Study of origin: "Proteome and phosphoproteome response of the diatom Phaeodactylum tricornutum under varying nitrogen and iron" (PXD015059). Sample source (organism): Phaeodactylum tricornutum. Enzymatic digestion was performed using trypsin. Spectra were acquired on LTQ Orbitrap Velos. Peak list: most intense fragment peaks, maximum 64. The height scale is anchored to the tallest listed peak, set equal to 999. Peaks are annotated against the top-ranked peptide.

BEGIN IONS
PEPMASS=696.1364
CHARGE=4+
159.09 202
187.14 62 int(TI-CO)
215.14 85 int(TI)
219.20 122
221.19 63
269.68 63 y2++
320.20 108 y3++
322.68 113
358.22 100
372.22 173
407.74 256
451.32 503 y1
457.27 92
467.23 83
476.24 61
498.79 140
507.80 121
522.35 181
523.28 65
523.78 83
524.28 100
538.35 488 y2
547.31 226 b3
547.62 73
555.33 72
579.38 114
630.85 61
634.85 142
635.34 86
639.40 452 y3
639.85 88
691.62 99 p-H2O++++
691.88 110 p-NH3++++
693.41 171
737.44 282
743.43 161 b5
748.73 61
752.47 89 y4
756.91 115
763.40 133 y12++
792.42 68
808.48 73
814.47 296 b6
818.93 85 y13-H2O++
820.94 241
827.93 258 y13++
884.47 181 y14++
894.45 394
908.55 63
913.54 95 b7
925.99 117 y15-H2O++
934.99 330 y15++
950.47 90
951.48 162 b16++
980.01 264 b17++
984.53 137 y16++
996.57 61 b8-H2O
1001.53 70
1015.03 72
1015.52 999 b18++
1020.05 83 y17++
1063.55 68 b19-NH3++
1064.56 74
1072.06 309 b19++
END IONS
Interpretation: [+304.2054]-NAGPVAVTIETTRGDDGALTSK[+304.2054] - 0.99
Modifications: an iTRAQ 8-plex tag on the N-terminus and an iTRAQ 8-plex tag on K22
Molecular formula: C104[13C]14H201N33[15N]2O41
Calculated mass: 2780.5130 Da
Explained intensity: 58%
Cleavages seen: 13 of 21
Protein: Uncharacterized protein (PHATRDRAFT_50236, B7GDE6)
Protein positions: 31-52
Protein's organism: Phaeodactylum tricornutum